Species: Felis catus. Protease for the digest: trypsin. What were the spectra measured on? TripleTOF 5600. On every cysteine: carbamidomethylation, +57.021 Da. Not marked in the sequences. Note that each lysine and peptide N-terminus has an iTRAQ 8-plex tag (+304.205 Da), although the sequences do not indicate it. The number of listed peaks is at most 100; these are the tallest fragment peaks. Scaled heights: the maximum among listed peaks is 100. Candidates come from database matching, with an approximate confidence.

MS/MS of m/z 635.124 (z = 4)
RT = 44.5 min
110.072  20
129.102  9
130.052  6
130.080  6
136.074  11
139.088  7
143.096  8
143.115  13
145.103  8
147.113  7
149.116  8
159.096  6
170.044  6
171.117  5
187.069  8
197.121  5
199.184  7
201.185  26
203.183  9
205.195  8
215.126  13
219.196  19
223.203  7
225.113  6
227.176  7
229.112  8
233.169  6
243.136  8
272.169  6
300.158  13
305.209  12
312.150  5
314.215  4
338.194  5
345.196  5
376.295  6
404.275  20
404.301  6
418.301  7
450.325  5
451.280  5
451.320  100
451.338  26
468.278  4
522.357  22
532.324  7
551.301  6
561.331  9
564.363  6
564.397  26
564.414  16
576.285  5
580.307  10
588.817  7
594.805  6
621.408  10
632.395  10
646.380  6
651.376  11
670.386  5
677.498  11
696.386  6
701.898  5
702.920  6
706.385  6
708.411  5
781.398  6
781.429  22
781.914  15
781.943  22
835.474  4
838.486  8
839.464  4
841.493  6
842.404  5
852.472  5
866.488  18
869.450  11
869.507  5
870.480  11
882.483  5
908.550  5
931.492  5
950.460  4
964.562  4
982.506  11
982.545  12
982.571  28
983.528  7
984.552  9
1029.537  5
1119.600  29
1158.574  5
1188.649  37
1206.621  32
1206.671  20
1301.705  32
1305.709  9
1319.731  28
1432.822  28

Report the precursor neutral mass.
2536.467 Da, found by subtracting 1.00728 from the m/z and multiplying the difference by 4.

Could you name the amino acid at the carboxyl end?
It is lysine (K).

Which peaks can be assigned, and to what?
* 451.320 = y1 +K
* 564.397 = y2 +L
* 677.498 = y3 +L
* 404.275 = b1 +V
* 869.450 = b5
* 982.545 = b6 +L
* 1119.600 = b7 +H
* 1206.621 = b8 +S
* 1319.731 = b9 +L
* 1432.822 = b10 +L
* 781.429 = b11 2+ +E
* 866.488 = b13 2+ +IG
* 551.301 = b7-H2O 2+
* 1188.649 = b8-H2O
* 1301.705 = b9-H2O
* 110.072 = imm(H)
* 136.074 = imm(Y)
* 305.209 = cleaved tag

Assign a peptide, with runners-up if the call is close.
#1 VQSSYLHSLLEIGELLK (prob. 99%)

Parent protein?
N-alpha-acetyltransferase 25, NatB auxiliary subunit (NAA25, A0ABI8ADL7), residues 945 to 961.

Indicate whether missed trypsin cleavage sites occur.
None present.

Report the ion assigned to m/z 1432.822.
m/z 1432.822 represents b10, namely the first 10 residues (VQSSYLHSLL), charge 1+.